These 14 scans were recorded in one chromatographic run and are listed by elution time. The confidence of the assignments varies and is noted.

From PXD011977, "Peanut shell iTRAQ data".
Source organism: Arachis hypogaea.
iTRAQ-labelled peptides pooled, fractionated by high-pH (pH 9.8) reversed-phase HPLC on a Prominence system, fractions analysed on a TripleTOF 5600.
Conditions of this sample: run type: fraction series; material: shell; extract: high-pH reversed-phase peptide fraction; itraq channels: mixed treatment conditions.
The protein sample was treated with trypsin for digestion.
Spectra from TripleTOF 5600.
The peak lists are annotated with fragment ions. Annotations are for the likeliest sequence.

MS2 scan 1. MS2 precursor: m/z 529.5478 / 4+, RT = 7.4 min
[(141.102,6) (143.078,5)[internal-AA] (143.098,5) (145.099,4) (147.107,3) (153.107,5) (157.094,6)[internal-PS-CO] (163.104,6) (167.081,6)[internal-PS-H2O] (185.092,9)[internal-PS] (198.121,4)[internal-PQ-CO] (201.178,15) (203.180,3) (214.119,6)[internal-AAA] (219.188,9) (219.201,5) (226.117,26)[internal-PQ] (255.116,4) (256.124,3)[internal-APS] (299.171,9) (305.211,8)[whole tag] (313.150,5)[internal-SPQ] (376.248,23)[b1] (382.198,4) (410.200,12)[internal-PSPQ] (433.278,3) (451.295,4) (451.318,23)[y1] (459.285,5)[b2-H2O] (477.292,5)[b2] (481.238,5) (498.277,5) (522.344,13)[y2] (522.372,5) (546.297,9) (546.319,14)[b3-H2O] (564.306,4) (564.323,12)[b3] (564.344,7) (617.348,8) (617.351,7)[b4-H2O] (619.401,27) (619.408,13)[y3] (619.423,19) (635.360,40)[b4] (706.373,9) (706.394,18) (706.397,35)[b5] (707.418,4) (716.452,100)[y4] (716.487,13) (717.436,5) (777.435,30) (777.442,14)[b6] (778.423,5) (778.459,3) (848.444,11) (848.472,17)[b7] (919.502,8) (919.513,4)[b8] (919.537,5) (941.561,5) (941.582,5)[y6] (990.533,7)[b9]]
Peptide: [+304.2054]-ATSAAAAAAPSPQPPAK[+304.2054]
Reliability: 99%
Mass error: -15.3 ppm | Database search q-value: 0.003 | Peptide ends: one end was not made by the enzyme

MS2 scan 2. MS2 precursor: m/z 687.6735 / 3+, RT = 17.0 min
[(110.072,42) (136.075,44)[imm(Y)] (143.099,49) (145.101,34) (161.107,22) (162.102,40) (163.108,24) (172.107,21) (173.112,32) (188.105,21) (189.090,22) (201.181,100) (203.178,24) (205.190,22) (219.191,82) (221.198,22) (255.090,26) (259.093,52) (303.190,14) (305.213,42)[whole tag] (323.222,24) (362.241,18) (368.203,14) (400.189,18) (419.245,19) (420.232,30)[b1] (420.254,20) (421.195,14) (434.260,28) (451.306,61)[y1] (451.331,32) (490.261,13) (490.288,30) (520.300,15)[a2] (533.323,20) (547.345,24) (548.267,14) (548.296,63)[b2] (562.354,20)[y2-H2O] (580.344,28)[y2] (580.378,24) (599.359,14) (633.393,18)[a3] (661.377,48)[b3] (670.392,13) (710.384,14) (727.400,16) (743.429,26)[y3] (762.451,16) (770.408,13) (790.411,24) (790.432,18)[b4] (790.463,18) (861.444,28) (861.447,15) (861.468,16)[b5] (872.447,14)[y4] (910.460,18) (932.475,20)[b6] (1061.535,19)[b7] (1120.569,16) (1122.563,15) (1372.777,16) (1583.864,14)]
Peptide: [+304.2054]-N[+0.9840]QIEAAEQEYEK[+304.2054]
Reliability: 85%
Could also be: [+304.2054]-NQ[+0.9840]IEAAEQEYEK[+304.2054] 15%
The doubt is over which residue is modified.
Mass error: -26.0 ppm | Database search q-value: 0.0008

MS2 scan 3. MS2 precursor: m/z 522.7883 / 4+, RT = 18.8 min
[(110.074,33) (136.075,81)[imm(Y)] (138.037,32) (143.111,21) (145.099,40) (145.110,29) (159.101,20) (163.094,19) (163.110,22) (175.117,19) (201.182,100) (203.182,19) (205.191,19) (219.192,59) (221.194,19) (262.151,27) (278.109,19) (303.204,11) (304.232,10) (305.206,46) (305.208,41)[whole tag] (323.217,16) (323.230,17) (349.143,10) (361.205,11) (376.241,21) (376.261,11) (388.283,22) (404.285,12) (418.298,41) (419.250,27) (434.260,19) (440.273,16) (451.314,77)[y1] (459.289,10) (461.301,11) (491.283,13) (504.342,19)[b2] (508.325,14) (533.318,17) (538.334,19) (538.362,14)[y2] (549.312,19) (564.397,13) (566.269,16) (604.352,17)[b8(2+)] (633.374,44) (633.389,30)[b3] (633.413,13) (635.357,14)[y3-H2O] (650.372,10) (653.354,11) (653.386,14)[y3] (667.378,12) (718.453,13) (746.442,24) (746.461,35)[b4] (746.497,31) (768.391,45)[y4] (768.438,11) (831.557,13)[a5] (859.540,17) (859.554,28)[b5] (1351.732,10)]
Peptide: K[+304.2054]AEILYNAIDDSK[+304.2054]
Reliability: 95%
Mass error: -23.1 ppm | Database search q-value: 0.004 | Organism: Arachis hypogaea

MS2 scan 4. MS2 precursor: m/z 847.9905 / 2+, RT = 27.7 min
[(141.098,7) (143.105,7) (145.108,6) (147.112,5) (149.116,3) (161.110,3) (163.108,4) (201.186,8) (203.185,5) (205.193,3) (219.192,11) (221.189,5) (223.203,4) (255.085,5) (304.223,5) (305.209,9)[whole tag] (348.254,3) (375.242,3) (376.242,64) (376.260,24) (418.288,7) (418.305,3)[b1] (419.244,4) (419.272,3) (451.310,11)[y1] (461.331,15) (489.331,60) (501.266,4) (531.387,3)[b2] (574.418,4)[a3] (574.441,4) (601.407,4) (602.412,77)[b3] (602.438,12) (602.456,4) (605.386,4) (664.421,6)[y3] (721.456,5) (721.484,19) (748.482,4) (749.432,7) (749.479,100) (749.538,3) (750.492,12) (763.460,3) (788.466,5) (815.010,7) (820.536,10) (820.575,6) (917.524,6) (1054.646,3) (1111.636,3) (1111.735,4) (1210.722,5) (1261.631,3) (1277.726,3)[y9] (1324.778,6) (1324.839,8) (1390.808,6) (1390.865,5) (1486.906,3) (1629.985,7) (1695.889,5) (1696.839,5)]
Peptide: [+304.2054]-ILADNLSNVK[+304.2054]
Reliability: 35%
Could also be: [+304.2054]-ILQEEIGGVK[+304.2054] isolated at M+1 10%

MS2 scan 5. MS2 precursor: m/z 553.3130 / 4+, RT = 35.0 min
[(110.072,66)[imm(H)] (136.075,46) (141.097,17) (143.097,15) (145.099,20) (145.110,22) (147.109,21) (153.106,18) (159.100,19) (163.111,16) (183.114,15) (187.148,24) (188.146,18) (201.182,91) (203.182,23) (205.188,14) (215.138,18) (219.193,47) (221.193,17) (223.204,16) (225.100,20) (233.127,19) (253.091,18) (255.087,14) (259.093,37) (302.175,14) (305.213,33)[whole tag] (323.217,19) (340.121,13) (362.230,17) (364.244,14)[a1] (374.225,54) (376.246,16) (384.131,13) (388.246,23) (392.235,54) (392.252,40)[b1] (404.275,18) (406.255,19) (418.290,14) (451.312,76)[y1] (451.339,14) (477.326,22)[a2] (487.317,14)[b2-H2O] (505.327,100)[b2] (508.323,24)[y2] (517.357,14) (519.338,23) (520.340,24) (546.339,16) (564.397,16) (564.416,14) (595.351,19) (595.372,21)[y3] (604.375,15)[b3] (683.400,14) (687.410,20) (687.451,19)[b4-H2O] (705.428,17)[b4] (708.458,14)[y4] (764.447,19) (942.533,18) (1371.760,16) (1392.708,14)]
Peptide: [+304.2054]-SLVTLTLSHNMLSGK[+304.2054] isolated at M+1
Reliability: 55%
Could also be: [+304.2054]-SLVTLTLSHN[+0.9840]MLSGK[+304.2054] 35%
The extra dalton could be deamidation or an isotope peak.

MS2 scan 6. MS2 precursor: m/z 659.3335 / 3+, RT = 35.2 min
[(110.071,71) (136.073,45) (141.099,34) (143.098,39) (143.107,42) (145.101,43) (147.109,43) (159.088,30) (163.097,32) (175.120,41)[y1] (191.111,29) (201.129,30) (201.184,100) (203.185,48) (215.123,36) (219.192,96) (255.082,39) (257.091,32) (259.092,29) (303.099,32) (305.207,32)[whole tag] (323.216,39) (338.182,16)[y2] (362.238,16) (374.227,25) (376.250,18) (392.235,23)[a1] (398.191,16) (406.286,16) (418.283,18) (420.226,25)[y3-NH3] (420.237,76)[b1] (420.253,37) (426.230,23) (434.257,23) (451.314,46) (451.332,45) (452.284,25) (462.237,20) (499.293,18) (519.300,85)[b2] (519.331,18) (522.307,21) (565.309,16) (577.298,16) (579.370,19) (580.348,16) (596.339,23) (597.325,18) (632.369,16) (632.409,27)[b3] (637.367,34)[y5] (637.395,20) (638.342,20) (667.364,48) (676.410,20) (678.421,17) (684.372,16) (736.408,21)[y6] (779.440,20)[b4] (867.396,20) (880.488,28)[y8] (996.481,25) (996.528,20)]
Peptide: [+304.2054]-DVIFSDN[+0.9840]GSVTVVYR
Reliability: 85%
Could also be: [+304.2054]-DVIFSDNGSVTVVYR isolated at M+1 10%
The extra dalton could be deamidation or an isotope peak.
Mass error: -21.2 ppm | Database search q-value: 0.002

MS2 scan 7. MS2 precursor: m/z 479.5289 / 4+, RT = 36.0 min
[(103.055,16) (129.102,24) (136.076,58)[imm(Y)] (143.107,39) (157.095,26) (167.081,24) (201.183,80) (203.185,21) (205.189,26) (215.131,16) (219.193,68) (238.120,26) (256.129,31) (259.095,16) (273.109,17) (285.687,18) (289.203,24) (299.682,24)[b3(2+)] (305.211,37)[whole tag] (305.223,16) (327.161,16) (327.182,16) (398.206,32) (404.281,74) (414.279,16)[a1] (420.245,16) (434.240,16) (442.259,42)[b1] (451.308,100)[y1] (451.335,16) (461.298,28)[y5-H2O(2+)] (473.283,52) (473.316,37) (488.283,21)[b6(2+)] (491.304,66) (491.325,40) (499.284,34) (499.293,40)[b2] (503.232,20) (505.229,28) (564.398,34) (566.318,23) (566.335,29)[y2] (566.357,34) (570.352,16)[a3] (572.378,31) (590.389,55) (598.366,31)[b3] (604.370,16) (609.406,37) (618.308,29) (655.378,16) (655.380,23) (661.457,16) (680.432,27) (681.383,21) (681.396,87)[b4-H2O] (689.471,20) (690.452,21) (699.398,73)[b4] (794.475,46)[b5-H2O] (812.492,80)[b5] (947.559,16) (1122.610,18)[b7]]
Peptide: [+304.2054]-HGVTLYFLIDK[+304.2054] isolated at M+1
Reliability: 99%
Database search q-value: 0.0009

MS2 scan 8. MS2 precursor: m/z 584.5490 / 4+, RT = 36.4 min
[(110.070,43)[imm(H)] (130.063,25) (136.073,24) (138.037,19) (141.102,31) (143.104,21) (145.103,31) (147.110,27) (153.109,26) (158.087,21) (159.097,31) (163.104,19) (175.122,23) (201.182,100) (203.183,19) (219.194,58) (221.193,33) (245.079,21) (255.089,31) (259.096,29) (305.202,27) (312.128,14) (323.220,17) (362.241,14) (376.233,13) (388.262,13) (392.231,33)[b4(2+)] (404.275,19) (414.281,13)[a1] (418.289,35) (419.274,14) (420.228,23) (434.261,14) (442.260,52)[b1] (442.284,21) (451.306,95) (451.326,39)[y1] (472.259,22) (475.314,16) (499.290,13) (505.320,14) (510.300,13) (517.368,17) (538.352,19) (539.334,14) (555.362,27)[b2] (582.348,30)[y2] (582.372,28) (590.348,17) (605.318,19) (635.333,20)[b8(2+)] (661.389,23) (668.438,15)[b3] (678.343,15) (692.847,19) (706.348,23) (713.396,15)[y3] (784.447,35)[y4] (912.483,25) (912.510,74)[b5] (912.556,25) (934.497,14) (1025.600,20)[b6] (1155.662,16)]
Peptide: [+304.2054]-HILDEIEN[+0.9840]GGPAAMMK[+304.2054]
Reliability: 90%
Mass error: -21.6 ppm | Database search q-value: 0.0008 | Organism: Arachis hypogaea

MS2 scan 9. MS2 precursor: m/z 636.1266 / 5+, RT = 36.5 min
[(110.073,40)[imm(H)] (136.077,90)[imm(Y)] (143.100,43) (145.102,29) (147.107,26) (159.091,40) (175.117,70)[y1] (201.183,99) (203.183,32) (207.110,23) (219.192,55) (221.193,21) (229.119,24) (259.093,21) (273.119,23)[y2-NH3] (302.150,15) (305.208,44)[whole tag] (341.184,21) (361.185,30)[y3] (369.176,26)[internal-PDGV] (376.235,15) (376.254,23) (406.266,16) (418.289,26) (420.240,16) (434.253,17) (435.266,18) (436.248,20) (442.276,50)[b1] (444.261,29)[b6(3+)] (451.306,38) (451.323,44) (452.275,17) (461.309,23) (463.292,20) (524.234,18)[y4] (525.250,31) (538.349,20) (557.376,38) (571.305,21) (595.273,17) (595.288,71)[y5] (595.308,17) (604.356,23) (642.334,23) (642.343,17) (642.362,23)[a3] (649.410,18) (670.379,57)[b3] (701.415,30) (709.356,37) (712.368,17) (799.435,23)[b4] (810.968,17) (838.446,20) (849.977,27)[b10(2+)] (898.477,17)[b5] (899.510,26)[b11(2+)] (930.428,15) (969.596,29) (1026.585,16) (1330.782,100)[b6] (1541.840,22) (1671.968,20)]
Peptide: [+304.2054]-HLDEVK[+304.2054]PDGVVNEAVEQIAYADR isolated at M+1
Reliability: 60%
Could also be: [+304.2054]-HLDEVK[+304.2054]PDGVVN[+0.9840]EAVEQIAYADR 20%; [+304.2054]-HLDEVK[+304.2054]PDGVVNEAVEQ[+0.9840]IAYADR 5%
Organism: Arachis hypogaea

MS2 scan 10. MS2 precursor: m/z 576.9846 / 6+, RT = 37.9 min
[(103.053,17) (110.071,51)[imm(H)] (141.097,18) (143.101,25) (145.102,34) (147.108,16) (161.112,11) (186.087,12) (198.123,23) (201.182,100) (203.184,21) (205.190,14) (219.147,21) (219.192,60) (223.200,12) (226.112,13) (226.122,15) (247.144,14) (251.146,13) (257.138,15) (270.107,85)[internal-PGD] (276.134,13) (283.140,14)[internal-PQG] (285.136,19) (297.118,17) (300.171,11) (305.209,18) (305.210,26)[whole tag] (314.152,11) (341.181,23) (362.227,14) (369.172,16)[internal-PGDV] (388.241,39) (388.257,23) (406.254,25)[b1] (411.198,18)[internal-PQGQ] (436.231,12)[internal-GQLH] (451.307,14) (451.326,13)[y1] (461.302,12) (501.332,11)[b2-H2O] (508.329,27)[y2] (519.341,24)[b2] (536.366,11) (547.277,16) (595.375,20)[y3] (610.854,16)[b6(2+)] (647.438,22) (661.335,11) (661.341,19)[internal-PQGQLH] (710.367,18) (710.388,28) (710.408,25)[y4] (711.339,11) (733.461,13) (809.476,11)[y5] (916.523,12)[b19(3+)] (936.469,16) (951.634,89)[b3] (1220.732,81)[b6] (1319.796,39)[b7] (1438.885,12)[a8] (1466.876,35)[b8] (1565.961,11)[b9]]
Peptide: [+304.2054]-TLK[+304.2054]PGDVFVFPQGQLHFQVN[+0.9840]SGK[+304.2054]
Reliability: 98%
Mass error: -20.0 ppm | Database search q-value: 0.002

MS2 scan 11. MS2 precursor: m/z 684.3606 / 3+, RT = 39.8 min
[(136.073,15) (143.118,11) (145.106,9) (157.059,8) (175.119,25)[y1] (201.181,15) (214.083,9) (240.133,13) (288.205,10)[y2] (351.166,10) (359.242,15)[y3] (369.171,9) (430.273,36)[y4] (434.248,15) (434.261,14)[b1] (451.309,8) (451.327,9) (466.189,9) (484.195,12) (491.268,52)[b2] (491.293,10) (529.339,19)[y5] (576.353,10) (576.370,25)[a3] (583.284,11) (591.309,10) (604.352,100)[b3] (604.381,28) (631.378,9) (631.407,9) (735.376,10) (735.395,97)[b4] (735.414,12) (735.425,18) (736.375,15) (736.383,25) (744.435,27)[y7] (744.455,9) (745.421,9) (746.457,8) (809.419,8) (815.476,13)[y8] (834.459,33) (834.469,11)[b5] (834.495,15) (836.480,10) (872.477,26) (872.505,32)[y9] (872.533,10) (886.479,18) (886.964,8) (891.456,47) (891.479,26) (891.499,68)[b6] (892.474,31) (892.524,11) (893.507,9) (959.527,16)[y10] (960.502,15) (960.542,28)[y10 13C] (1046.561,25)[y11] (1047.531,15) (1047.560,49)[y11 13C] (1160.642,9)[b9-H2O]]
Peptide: [+304.2054]-EGLMVGISSGANTVAALR isolated at M+1
Reliability: 85%

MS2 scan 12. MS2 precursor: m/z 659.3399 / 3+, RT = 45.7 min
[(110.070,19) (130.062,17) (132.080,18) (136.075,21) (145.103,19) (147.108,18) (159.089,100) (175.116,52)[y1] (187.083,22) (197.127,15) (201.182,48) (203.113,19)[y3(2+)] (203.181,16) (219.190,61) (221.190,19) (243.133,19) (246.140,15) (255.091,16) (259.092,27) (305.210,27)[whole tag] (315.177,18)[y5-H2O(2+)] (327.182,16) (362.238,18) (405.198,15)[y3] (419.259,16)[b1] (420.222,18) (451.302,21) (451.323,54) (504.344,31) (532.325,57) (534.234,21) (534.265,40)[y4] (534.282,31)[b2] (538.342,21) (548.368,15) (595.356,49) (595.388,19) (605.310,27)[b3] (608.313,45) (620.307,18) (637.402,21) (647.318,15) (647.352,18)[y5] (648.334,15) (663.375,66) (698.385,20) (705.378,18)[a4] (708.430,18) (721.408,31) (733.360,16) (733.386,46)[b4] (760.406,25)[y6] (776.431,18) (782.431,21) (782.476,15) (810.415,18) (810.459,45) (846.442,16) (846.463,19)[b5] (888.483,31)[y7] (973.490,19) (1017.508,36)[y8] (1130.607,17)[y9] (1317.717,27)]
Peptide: [+304.2054]-NN[+0.9840]AQILEQLLETER
Reliability: 85%
Could also be: [+304.2054]-N[+0.9840]NAQILEQLLETER 10%
The doubt is over which residue is modified.
Mass error: -27.8 ppm | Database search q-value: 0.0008

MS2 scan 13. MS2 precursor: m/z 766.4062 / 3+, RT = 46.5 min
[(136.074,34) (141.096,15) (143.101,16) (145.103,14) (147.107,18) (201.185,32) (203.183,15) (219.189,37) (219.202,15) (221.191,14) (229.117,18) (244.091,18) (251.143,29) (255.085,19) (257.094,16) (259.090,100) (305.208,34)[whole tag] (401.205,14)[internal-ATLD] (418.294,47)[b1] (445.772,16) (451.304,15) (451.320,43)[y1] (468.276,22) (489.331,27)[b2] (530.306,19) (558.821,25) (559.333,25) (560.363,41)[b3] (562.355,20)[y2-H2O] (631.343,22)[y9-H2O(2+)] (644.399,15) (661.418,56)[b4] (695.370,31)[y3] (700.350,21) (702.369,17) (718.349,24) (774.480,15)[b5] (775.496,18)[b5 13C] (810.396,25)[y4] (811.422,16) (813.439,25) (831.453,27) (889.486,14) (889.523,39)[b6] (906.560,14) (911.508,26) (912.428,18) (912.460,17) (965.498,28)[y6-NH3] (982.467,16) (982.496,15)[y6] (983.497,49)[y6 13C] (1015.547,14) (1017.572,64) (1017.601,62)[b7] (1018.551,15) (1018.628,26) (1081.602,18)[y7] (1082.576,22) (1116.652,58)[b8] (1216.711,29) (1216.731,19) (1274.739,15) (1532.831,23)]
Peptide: [+304.2054]-LAATLDQVVVATDDEK[+304.2054] isolated at M+1
Reliability: 65%

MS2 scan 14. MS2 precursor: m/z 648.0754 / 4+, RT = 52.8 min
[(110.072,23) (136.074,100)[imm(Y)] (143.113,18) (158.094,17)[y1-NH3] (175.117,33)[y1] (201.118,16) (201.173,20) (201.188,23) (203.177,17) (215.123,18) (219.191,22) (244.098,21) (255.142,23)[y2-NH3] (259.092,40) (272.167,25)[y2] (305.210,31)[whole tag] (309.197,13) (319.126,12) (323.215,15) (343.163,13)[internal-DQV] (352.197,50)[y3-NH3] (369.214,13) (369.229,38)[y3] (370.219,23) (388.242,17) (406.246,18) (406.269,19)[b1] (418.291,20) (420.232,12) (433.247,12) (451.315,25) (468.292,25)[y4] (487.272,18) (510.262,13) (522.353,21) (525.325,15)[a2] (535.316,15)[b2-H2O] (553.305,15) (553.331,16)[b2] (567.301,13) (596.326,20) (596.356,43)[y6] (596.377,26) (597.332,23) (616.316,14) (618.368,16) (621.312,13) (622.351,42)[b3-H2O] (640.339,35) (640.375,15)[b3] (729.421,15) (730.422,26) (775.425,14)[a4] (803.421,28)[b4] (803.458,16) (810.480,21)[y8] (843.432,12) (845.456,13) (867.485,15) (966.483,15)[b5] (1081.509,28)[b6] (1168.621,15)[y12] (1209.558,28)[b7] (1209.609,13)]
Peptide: [+304.2054]-TFSYYDQVLDATATLGAVPPR
Reliability: 99%
Mass error: -27.2 ppm | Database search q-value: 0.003 | Peptide ends: one end was not made by the enzyme